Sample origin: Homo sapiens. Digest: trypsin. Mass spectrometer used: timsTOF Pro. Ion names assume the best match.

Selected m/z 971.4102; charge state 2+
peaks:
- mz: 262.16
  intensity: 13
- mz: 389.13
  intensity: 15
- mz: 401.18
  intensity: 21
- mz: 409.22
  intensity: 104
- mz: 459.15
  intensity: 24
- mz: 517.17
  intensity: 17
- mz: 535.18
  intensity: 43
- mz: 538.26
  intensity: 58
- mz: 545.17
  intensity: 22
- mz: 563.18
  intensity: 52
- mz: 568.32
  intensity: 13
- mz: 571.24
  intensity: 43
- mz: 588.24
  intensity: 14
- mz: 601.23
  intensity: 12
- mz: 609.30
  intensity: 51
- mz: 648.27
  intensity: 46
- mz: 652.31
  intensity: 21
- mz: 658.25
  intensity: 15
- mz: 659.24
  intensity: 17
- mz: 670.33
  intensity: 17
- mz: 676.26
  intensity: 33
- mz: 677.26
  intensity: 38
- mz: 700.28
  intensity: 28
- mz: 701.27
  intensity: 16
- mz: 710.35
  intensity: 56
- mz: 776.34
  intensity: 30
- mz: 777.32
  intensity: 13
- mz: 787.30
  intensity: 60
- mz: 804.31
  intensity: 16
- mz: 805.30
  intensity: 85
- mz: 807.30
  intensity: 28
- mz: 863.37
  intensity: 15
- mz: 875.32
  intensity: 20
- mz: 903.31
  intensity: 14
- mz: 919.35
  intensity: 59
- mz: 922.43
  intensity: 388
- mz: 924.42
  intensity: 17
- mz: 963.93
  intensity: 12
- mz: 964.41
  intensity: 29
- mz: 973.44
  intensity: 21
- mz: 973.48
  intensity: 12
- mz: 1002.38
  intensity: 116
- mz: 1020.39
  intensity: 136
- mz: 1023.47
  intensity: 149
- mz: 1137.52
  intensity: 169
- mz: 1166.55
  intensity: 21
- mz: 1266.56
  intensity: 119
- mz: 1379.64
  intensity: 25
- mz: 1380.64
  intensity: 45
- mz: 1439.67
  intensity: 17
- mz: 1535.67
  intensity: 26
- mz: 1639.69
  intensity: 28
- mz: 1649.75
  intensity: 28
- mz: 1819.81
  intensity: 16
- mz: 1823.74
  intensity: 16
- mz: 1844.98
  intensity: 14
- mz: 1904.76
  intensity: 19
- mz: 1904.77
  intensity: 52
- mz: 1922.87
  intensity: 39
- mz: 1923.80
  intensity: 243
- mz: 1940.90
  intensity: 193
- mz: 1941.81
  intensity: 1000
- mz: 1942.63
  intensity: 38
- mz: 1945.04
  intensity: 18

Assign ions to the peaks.
409.22 (y3) | 538.26 (y4) | 609.30 (y5) | 710.35 (y6) | 922.43 (y8) | 1023.47 (y9) | 1137.52 (y10) | 1266.56 (y11) | 1379.64 (y12) | 863.37 (y15 2+) | 389.13 (b4) | 563.18 (b5) | 676.26 (b6) | 805.30 (b7) | 919.35 (b8) | 1020.39 (b9) | 1535.67 (y13-H2O) | 1823.74 (y16-NH3) | 545.17 (b5-H2O) | 658.25 (b6-H2O) | 787.30 (b7-H2O) | 1002.38 (b9-H2O) | 535.18 (a5) | 648.27 (a6) | 1941.81 (prec)

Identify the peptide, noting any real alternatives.
1. TDDGC[+71.0371]LENTPDTAEFSR	99%

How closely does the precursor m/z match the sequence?
The m/z should be 971.4102 in theory, so the error is 0.0 ppm.

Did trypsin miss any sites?
No missed sites.

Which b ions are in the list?
b4, b5, b6, b7, b8 and b9.